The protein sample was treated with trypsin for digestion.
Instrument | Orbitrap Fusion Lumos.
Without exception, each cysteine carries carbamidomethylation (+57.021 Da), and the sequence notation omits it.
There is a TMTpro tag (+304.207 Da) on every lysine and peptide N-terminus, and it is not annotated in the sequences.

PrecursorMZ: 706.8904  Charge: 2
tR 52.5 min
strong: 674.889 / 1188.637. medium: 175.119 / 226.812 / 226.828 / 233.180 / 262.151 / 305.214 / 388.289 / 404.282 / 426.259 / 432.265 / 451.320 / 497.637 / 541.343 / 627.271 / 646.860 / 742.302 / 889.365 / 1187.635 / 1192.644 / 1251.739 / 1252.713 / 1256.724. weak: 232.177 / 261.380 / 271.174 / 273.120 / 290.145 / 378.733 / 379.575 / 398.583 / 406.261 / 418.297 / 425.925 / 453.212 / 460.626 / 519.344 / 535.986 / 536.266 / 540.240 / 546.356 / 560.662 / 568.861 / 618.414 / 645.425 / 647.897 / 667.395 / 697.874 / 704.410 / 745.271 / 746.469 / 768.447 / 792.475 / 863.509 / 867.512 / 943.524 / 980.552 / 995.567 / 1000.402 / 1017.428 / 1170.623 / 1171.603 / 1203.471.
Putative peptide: TLVSSAM(ox)IDR
Confidence: fairly confident
Elemental formula: C53[13C]7H106N14[15N]2O20S | Calculated monoisotopic mass: 1411.7666 Da | Precursor mass error: -0.2 ppm | Share of listed intensity explained: 29% | Bonds covered: 7 of 9 | Neutral mass: 1411.766 Da | Order taken from the database: M7-I8
Assigned peaks: 674.889 is p-CH4SO++; 175.119 is y1; 305.214 is cleaved tag; 406.261 is b1; 618.414 is b3; 519.344 is b2; 697.874 is p-H2O++; 273.120 is y2-NH3; 863.509 is b6; 792.475 is b5; 290.145 is y2